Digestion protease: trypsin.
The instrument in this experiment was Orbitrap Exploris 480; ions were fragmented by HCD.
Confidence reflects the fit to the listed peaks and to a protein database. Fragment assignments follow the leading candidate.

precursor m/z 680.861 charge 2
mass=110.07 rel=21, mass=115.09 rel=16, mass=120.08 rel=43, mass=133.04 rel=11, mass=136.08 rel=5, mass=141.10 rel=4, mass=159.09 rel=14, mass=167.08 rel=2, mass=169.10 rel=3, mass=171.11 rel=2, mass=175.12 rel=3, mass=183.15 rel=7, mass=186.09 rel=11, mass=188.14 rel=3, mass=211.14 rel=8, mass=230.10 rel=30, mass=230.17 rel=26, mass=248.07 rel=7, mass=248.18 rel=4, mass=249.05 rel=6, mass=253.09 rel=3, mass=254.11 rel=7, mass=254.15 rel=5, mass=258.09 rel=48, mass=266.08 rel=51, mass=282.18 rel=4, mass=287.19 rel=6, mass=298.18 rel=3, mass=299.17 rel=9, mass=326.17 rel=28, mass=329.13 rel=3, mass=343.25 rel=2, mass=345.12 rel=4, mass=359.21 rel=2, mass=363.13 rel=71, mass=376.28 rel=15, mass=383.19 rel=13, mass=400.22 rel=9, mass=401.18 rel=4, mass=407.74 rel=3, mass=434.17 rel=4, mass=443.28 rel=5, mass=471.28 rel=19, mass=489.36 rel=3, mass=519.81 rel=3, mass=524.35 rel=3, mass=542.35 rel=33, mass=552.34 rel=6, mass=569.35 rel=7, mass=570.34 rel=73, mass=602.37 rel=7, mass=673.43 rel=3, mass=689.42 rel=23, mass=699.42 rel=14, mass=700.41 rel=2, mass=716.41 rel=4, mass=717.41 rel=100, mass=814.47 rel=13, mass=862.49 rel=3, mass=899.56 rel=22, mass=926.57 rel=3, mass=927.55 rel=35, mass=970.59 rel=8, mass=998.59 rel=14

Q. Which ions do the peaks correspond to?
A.
266.08 y2
363.13 y3
434.17 y4
287.19 b1
471.28 b3
570.34 b4
717.41 b5
814.47 b6
927.55 b7
998.59 b8
248.07 y2-H2O
345.12 y3-H2O
552.34 b4-H2O
443.28 a3
542.35 a4
689.42 a5
899.56 a7
970.59 a8
141.10 internal AP-CO
169.10 internal AP
183.15 internal PL-CO
211.14 internal PL
230.10 internal PC[Carbamidomethyl]-CO
258.09 internal PC[Carbamidomethyl]
282.18 internal PLA
329.13 internal APC[Carbamidomethyl]
120.08 imm F
133.04 imm C(cam)
230.17 tag ion

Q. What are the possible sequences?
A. {"[TMT6plex]-GPSVFPLAPC[Carbamidomethyl]S": 0.99}

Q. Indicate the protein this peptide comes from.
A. Immunoglobulin heavy constant gamma 2 (IGHG2, P01859), residues 5 to 15 (other genes whose proteins hold it: 2).

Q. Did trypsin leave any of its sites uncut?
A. None.

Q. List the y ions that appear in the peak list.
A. y2, y3 and y4.

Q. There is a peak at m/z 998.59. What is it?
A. What appears at m/z 998.59 is b8, namely the first 8 residues (GPSVFPLA), charge 1+.